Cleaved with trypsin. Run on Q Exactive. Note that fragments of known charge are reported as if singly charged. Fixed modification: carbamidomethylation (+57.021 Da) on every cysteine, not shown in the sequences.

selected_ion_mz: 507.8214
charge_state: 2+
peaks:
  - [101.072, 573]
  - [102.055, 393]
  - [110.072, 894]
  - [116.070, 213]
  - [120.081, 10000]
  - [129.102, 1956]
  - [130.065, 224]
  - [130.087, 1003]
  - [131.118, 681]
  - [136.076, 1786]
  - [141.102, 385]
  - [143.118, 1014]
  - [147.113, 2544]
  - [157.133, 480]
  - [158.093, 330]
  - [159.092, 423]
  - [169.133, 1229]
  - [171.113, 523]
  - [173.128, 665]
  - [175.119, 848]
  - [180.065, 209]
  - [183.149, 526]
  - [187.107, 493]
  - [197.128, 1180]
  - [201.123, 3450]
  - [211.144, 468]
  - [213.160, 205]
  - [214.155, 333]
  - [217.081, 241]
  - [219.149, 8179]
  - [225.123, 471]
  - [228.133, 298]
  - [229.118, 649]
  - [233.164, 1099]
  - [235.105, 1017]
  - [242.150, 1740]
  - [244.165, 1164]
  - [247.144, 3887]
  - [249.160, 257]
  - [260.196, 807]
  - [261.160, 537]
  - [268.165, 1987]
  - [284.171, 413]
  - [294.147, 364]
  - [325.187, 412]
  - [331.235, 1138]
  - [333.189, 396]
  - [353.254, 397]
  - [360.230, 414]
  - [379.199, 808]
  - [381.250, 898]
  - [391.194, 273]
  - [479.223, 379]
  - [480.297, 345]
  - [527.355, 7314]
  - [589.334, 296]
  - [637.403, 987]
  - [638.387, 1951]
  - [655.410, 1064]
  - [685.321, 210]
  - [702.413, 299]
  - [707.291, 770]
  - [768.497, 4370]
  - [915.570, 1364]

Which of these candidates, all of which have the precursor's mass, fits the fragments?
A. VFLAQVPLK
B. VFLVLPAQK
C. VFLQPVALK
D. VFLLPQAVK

Choice C (VFLQPVALK). Matched b and y ions: 7 for A, 6 for B, 9 for C and 6 for D.

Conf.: very strong
Ions assigned: immonium Q = 101.07; immonium F = 120.08; y1-18 = 129.10; y1-17 = 130.09; VA-28 internal = 143.12; y1 = 147.11; PV-28 internal = 169.13; VA internal = 171.11; PV internal = 197.13; LQ-28 internal = 214.16; a2 = 219.15; FL-28 internal = 233.16; LQ internal = 242.15; b2 = 247.14; y2 = 260.20; FL internal = 261.16; PVA internal = 268.17; QPV internal = 325.19; y3 = 331.24; b3 = 360.23; PVAL internal = 381.25; y5 = 527.36; y6-17 = 638.39; y6 = 655.41; y7 = 768.50; y8 = 915.57